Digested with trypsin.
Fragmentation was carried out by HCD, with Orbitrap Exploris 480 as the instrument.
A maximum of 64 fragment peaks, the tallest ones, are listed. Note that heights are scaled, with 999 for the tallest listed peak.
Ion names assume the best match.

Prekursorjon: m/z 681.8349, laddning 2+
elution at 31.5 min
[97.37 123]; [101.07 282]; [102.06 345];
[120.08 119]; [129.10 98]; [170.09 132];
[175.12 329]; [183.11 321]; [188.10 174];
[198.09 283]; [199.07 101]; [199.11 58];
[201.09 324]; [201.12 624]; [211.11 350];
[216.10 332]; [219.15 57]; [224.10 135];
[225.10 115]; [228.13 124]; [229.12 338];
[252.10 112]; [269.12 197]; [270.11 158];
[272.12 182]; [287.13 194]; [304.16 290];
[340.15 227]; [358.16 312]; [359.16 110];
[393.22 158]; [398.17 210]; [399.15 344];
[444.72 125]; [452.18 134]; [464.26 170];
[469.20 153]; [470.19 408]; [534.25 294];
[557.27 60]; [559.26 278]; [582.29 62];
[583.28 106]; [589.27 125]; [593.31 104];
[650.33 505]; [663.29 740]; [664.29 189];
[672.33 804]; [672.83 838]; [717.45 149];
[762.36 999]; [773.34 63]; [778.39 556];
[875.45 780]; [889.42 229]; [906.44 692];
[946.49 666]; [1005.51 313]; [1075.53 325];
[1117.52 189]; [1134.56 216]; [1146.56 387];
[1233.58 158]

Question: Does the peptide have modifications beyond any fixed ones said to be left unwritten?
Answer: Negative.

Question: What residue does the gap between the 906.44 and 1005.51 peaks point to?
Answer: It works out to 99.07, which fits valine (V) (residue mass 99.07).

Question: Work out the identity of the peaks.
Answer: 672.83 is precursor-H2O++, 906.44 is y8, 201.12 is a2, 778.39 is y7, 650.33 is y6, 211.11 is b2-H2O, 102.06 is a1, 229.12 is b2, 175.12 is y1, 1005.51 is y9, 358.16 is b3, 101.07 is Q immonium, 559.26 is y10-NH3++, 889.42 is y8-NH3, 340.15 is b3-H2O, 1134.56 is y10, 1117.52 is b10, 464.26 is y4, 393.22 is y3, 444.72 is y8-H2O++, 120.08 is F immonium, 593.31 is y5

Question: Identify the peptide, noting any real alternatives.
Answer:
* EVEVQQGEAFAR - 0.99
Probably co-isolated: QSAEALVETEER [z=2] - 216.10 is b2, 287.13 is b3, 304.16 is y2, 534.25 is y4, 663.29 is y5, 762.36 is y6, 875.45 is y7, 946.49 is y8, 1075.53 is y9, 1146.56 is y10